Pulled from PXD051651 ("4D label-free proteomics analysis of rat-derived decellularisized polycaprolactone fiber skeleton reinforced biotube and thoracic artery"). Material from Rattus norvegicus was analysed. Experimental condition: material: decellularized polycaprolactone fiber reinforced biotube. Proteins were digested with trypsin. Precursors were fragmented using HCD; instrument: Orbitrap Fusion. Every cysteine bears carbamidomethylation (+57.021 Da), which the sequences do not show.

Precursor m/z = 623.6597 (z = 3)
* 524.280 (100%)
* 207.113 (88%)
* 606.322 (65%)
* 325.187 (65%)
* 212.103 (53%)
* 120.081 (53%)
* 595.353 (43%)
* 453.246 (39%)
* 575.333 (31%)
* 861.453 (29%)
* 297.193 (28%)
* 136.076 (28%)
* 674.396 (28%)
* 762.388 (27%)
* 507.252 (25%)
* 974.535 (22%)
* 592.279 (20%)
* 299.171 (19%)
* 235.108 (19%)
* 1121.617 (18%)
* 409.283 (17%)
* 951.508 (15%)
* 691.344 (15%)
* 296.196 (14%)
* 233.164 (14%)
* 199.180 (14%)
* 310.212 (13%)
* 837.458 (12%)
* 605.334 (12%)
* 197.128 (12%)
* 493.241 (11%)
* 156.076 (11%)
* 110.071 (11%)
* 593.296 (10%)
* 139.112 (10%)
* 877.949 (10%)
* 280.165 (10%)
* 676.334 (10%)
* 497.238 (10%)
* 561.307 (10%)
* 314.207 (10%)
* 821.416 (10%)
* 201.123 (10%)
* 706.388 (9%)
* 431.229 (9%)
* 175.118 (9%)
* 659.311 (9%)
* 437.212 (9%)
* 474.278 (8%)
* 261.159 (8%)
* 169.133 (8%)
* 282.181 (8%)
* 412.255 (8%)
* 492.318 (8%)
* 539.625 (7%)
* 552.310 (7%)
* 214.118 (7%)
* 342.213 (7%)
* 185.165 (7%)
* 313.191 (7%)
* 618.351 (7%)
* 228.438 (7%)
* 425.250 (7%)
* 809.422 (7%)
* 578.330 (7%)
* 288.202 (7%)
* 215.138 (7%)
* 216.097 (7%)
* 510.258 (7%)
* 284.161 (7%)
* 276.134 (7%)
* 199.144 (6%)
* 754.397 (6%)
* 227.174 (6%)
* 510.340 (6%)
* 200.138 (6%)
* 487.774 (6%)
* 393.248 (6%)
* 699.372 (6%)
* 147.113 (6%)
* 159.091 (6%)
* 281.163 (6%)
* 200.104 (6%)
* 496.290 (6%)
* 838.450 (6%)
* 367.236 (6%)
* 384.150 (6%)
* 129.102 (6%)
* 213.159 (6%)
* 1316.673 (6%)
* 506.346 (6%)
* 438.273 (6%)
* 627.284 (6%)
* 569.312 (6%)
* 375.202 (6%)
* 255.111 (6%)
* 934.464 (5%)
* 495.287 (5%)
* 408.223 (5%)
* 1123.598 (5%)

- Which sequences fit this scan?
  {"SFQGTNLFLVAVHELGH": "confident, 99%"}

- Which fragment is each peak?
  110.071 (imm H), 120.081 (imm F), 156.076 (y1), 207.113 (a2), 235.108 (b2), 375.202 (NLF internal), 431.229 (y8^2), 437.212 (y4-18), 487.774 (y9^2), 552.310 (y10-18^2), 561.307 (y10^2), 592.279 (y5), 691.344 (y6), 699.372 (b13-17^2), 762.388 (y7), 809.422 (y15-17^2), 861.453 (y8), 974.535 (y9), 1121.617 (y10)

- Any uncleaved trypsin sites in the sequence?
  Zero missed sites.

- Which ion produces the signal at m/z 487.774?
  m/z 487.774 is labelled y9^2, which refers to the last 9 residues (LVAVHELGH), charge 2+.

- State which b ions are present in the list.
  b2.

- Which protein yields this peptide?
  Macrophage metalloelastase (Mmp12, Q63341), residues 202 to 218.